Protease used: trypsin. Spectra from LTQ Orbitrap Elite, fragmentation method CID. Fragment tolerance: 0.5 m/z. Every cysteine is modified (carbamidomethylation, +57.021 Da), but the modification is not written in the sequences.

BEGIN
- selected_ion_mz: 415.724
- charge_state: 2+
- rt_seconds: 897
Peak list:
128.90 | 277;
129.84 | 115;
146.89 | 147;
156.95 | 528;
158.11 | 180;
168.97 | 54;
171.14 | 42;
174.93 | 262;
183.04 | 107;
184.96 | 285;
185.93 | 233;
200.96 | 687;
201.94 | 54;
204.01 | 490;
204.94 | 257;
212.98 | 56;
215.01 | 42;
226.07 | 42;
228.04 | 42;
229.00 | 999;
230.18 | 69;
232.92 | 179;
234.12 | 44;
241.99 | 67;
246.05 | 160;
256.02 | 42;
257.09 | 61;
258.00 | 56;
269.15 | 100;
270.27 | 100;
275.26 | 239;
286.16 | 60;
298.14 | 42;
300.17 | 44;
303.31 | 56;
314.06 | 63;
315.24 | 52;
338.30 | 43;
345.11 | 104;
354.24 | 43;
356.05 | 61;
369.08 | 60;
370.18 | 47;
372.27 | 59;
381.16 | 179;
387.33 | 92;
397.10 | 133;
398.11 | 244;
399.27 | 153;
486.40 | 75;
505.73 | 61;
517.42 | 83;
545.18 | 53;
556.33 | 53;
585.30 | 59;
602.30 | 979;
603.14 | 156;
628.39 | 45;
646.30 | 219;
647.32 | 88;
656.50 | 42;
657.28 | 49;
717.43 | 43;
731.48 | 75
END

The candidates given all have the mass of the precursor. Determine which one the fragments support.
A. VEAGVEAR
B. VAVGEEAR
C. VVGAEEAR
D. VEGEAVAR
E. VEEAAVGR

Answer: D

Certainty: firm
Peak labels:
m/z 229.00: b2
m/z 602.30: y6
m/z 200.96: a2
m/z 156.95: y1-H2O
m/z 174.93: y1
m/z 246.05: y2
m/z 603.14: y6 isotope
m/z 397.10: b4-H2O
m/z 345.11: y3
m/z 286.16: b3
m/z 545.18: y5
m/z 228.04: y2-H2O